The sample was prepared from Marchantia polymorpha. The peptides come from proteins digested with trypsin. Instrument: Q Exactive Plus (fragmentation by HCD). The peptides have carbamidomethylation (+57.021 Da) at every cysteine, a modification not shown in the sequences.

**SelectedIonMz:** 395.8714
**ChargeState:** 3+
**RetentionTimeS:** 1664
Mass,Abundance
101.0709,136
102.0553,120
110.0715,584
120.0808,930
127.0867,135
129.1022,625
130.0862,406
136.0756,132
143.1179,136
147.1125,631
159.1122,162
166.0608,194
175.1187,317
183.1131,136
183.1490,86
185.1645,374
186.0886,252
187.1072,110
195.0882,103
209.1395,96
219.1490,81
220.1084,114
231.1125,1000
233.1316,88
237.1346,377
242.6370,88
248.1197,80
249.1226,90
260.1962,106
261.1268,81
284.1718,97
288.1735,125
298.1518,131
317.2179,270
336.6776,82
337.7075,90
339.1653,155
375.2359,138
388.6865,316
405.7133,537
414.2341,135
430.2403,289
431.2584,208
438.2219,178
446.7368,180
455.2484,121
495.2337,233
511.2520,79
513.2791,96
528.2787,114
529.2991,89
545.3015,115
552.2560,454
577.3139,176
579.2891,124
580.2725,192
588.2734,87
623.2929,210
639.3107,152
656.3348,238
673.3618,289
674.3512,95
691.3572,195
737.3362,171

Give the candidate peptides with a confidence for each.
EFVHGANNGLK (firm)

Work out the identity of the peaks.
102.0553 -> a1, 110.0715 -> imm(H), 120.0808 -> imm(F), 129.1022 -> y1-H2O, 130.0862 -> y1-NH3, 147.1125 -> y1, 159.1122 -> y3²⁺, 186.0886 -> int(AN), 195.0882 -> int(HG), 209.1395 -> int(VH-CO), 237.1346 -> int(VH), 248.1197 -> b4-H2O²⁺, 249.1226 -> a2, 260.1962 -> y2, 317.2179 -> y3, 405.7133 -> y8²⁺, 414.2341 -> y4-NH3, 431.2584 -> y4, 446.7368 -> y9-NH3²⁺, 455.2484 -> y9²⁺, 495.2337 -> b4-H2O, 528.2787 -> y5-NH3, 545.3015 -> y5, 552.2560 -> b5-H2O, 623.2929 -> b6-H2O, 656.3348 -> y7-NH3, 673.3618 -> y7, 737.3362 -> b7-H2O

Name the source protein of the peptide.
L-ascorbate peroxidase (AXG93_4773s1240, A0A176WKK7), residues 137 to 147.